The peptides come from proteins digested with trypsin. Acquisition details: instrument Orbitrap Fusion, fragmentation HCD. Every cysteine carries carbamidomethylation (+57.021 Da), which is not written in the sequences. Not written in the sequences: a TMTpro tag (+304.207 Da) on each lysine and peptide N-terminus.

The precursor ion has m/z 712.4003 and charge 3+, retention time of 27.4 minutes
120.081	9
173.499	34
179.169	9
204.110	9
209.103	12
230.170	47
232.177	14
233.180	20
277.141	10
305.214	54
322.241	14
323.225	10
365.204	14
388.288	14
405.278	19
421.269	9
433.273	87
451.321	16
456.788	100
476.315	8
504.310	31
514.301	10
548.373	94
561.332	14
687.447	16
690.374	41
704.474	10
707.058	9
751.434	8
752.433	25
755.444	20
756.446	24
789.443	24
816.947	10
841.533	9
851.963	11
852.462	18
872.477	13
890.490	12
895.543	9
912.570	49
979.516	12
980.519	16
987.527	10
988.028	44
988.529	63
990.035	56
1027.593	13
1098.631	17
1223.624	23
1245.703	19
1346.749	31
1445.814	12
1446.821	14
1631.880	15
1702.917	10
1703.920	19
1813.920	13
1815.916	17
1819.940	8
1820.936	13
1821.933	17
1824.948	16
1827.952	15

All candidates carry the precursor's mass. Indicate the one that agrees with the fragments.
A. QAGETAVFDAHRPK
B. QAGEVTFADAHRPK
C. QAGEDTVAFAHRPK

It is B, QAGEVTFADAHRPK.

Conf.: 99%
What each peak is: 120.081 = Imm-F, 209.103 = int. AH, 305.214 = cleaved tag, 365.204 = int. AHR, 405.278 = a1, 421.269 = y4²⁺, 433.273 = b1, 451.321 = y1, 456.788 = y5²⁺, 476.315 = a2, 504.310 = b2, 514.301 = y6²⁺, 548.373 = y2, 561.332 = b3, 687.447 = y3-NH3, 690.374 = b4, 704.474 = y3, 789.443 = b5, 841.533 = y4, 851.963 = y13²⁺, 852.462 = y13²⁺ iso1, 872.477 = b6-H2O, 890.490 = b6, 895.543 = y5-NH3, 912.570 = y5, 1027.593 = y6, 1098.631 = y7, 1223.624 = b9, 1245.703 = y8, 1346.749 = y9, 1445.814 = y10, 1446.821 = y10 iso1, 1631.880 = y12, 1702.917 = y13, 1703.920 = y13 iso1